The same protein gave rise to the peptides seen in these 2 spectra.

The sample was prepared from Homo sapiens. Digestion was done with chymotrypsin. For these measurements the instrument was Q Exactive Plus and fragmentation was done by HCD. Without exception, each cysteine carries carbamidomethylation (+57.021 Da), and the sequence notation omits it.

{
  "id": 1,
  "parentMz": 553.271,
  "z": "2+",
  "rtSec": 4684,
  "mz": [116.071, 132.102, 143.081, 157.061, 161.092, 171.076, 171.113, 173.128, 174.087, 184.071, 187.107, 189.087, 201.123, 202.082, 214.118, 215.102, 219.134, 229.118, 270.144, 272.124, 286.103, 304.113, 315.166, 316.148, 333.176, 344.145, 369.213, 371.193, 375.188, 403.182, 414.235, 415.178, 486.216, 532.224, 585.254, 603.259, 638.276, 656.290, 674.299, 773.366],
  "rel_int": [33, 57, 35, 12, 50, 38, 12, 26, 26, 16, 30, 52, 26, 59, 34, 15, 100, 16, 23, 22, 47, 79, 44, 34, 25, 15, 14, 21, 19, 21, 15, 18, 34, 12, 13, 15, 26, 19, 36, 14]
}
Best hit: STDVEAAVNSL
ID confidence: very high, 99%
Interpreted peaks:
132.102: y1
143.081: internal AA
161.092: a2
171.076: b2-H2O
171.113: internal AV
174.087: internal NS-CO
184.071: internal NS-H2O
187.107: internal DV-CO
189.087: b2
201.123: y2-H2O
202.082: internal NS
214.118: internal VN
215.102: internal DV
219.134: y2
229.118: internal VE
272.124: internal EAA
286.103: b3-H2O
304.113: b3
315.166: y3-H2O
316.148: y3-NH3
333.176: y3
344.145: internal DVE
371.193: internal VEAA
375.188: a4
403.182: b4
414.235: y4-H2O
532.224: b5
585.254: b6-H2O
603.259: b6
656.290: b7-H2O
674.299: b7
773.366: b8

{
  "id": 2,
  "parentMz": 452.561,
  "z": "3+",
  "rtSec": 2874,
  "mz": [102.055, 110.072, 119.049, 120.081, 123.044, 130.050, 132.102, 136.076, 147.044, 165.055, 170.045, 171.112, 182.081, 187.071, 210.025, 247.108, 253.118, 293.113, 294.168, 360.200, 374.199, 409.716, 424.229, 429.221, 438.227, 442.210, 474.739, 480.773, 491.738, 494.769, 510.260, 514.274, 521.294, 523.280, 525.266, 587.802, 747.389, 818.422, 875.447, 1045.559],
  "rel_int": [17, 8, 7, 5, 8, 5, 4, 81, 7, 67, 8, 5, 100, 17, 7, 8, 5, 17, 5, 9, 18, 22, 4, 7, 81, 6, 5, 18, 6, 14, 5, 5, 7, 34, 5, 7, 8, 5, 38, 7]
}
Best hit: HRLGGPEAGLGEY
ID confidence: very high, 99%
Interpreted peaks:
102.055: imm(E)
110.072: imm(H)
136.076: imm(Y)
171.112: internal LG
182.081: y1
187.071: internal GE
293.113: y2-H2O
294.168: b2
374.199: b7++
409.716: b8++
429.221: b9-H2O++
438.227: b9++
494.769: b10++
514.274: b11-H2O++
521.294: b5
523.280: b11++
525.266: internal PEAGLG
587.802: b12++
747.389: b7
818.422: b8
875.447: b9
1045.559: b11

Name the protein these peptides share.
Ferritin light chain (FTL, P02792).

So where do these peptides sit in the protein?
STDVEAAVNSL (10-20), HRLGGPEAGLGEY (153-165).

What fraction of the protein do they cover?
24 out of 175 residues (14%).